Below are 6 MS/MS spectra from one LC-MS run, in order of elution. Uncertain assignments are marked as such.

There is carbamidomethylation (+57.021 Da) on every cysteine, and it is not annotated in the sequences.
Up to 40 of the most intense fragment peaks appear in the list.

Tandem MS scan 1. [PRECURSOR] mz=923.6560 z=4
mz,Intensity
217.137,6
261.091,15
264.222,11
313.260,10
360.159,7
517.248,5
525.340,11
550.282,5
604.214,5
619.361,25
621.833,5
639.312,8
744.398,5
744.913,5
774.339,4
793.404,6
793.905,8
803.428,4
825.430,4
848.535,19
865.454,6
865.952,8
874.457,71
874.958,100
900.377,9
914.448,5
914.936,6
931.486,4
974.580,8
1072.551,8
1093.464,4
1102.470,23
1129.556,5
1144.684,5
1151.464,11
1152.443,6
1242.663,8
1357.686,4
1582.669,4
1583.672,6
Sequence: MLPHAPGVQM[Oxidation]QAIPEDAVHEDS[Phospho]GDEDGEDPDK[Label:2H(4)]R[Label:13C(6)] [strong]
Monoisotopic mass: 3690.5849 Da
Share of listed intensity explained: 20%
Fragment annotation: 217.137 is a2; 313.260 is y2; 525.340 is y4; 550.282 is b5; 639.312 is b12 2+; 803.428 is b8; 914.448 is b9-NH3; 931.486 is b9; 1102.470 is y20-H3PO4 2+; 1151.464 is y20 2+; 1583.672 is b30-H3PO4 2+

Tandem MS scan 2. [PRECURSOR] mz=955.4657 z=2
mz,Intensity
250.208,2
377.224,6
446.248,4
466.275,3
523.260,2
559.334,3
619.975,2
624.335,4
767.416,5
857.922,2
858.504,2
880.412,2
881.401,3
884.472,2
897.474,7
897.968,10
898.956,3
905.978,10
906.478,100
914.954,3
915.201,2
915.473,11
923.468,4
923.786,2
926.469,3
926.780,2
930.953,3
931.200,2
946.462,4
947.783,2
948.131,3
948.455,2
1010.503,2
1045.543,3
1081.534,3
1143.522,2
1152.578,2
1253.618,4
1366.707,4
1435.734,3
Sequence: R[Label:13C(6)]VDS[Phospho]ITAAGGEGPFPTSR[Label:13C(6)] [strong]
Monoisotopic mass: 1908.9134 Da
Share of listed intensity explained: 62%
Fragment annotation: 377.224 is b3; 446.248 is b4-H3PO4; 466.275 is y4; 559.334 is b5-H3PO4; 767.416 is y7; 906.478 is prec-H3PO4 2+; 946.462 is prec-H2O 2+; 1010.503 is y10; 1045.543 is b11-H3PO4; 1081.534 is y11; 1143.522 is b11; 1152.578 is y12; 1253.618 is y13; 1366.707 is y14; 1435.734 is y15-H3PO4

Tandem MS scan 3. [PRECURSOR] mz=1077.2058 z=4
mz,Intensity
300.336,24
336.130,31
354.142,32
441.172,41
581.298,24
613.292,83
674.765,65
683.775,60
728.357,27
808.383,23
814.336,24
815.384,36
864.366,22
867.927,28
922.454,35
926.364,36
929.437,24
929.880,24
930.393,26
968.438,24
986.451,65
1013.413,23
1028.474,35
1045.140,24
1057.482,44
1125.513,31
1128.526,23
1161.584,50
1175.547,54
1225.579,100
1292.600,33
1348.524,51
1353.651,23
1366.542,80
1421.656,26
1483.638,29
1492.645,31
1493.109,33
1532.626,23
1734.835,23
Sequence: ESHSPYYHSYDPYYS[Phospho]PSYMHPGQVGAPAAGNSGSTQGM[Oxidation]K[Label:2H(4)] [strong]
Monoisotopic mass: 4304.7819 Da
Share of listed intensity explained: 75%
Fragment annotation: 336.130 is b3-H2O; 354.142 is b3; 441.172 is b4; 581.298 is y13-CH4SO 2+; 613.292 is y13 2+; 674.765 is b11-H2O 2+; 683.775 is b11 2+; 728.357 is y7; 815.384 is y8; 864.366 is b7; 867.927 is y19 2+; 922.454 is y10-CH4SO; 929.437 is y9; 929.880 is b15-H3PO4 2+; 968.438 is y10-H2O; 986.451 is y10; 1057.482 is y11; 1128.526 is y12; 1161.584 is y13-CH4SO; 1175.547 is y24 2+; 1225.579 is y13; 1348.524 is b11-H2O; 1353.651 is y15; 1366.542 is b11; 1421.656 is y28-H3PO4 2+; 1532.626 is b26-NH3 2+; 1734.835 is y19

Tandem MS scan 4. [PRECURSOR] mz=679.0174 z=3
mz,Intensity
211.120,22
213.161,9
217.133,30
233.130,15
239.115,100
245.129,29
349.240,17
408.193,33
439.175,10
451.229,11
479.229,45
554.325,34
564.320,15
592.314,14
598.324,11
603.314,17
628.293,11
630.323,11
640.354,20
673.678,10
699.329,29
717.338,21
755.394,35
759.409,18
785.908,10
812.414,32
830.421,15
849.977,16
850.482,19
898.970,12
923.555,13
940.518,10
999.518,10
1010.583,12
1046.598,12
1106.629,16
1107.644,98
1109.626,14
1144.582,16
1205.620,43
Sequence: HTPFYALPSSLER[Label:13C(6)]T[Phospho]PTK[Label:2H(4)] [moderate]; else HTPFYALPSS[Phospho]LER[Label:13C(6)]TPTK[Label:2H(4)] [very weak]
Fragment annotation for the leading candidate: 211.120 is a2; 217.133 is PF-CO internal; 239.115 is b2; 245.129 is PF internal; 349.240 is y3; 408.193 is PFY internal; 479.229 is PFYA internal; 554.325 is y10-H3PO4 2+; 592.314 is PFYAL internal; 603.314 is y10 2+; 628.293 is b5-H2O; 699.329 is b6-H2O; 717.338 is b6; 812.414 is b7-H2O; 830.421 is b7; 849.977 is y15-H3PO4 2+; 850.482 is y15-H3PO4 2+ isotope; 898.970 is y15 2+; 923.555 is y8-H3PO4; 1010.583 is y9-H3PO4; 1107.644 is y10-H3PO4; 1205.620 is y10

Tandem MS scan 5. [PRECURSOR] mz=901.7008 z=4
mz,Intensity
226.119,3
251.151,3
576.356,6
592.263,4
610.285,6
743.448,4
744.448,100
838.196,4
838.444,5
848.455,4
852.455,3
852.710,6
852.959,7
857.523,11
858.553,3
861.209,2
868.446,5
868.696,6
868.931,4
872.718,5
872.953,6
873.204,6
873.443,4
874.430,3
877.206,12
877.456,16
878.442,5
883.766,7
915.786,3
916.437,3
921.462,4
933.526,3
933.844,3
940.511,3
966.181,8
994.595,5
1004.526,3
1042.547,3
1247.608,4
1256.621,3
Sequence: SS[Phospho]PQLDPLR[Label:13C(6)]K[Label:2H(4)]S[Phospho]PTM[Oxidation]EQAVQTASAHLPAPAAVGR[Label:13C(6)] [very weak]; else S[Phospho]SPQLDPLR[Label:13C(6)]K[Label:2H(4)]S[Phospho]PTM[Oxidation]EQAVQTASAHLPAPAAVGR[Label:13C(6)] [very weak]; else SS[Phospho]PQLDPLR[Label:13C(6)]K[Label:2H(4)]SPTM[Oxidation]EQAVQTAS[Phospho]AHLPAPAAVGR[Label:13C(6)] [very weak]; else SS[Phospho]PQLDPLR[Label:13C(6)]K[Label:2H(4)]SPTM[Oxidation]EQAVQT[Phospho]ASAHLPAPAAVGR[Label:13C(6)] [very weak]
Fragment annotation for the leading candidate: 226.119 is PQ internal; 251.151 is HL internal; 576.356 is y6; 610.285 is b6-H3PO4; 744.448 is y8; 838.196 is y31 4+; 838.444 is y31 4+ isotope; 857.523 is y9; 877.206 is prec-H3PO4 4+; 877.456 is prec-H3PO4 4+ isotope; 916.437 is b24 3+; 933.844 is y26 3+; 940.511 is y19 2+; 966.181 is y27 3+; 994.595 is y10; 1004.526 is y28 3+; 1256.621 is b23-H3PO4 2+

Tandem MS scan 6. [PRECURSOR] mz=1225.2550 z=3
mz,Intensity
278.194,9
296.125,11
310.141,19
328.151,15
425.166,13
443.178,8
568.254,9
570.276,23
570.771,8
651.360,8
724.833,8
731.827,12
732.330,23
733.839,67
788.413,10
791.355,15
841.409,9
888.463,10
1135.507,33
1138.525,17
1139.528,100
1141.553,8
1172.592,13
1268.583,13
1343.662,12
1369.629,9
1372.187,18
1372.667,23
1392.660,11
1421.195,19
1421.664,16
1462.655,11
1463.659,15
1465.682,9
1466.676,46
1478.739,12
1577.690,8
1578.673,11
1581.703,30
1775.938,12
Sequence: AGSAGQTFLGPSSAPVSTDS[Phospho]PSLGGSQTLFHTSGQPR[Label:13C(6)] [weak]; else AGSAGQTFLGPSSAPVS[Phospho]TDSPSLGGSQTLFHTSGQPR[Label:13C(6)] [very weak]; else AGSAGQTFLGPSSAPVST[Phospho]DSPSLGGSQTLFHTSGQPR[Label:13C(6)] [very weak]
Fragment annotation for the leading candidate: 278.194 is y2; 651.360 is y6; 788.413 is y7; 888.463 is y17 2+; 1172.592 is y23-H3PO4 2+; 1343.662 is y27-H3PO4 2+; 1372.187 is y28-H3PO4 2+; 1392.660 is y27 2+; 1478.739 is y14; 1775.938 is y17

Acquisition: Source organism: Homo sapiens. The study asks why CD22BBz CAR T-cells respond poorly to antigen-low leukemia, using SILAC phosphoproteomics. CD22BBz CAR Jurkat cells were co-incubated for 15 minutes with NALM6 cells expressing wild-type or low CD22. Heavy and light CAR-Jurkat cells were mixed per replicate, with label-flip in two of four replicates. Experimental condition: strain: Jurkat (CD22BBz CAR clone) co-incubated with NALM6; material: cells; time: 15 min co-incubation; extract: phosphopeptides (TiO2 and Fe-NTA enrichment); fraction: high pH fraction 11. The protease here was trypsin. The peptide ions were fragmented by HCD; the mass spectrometer was Q Exactive HF-X.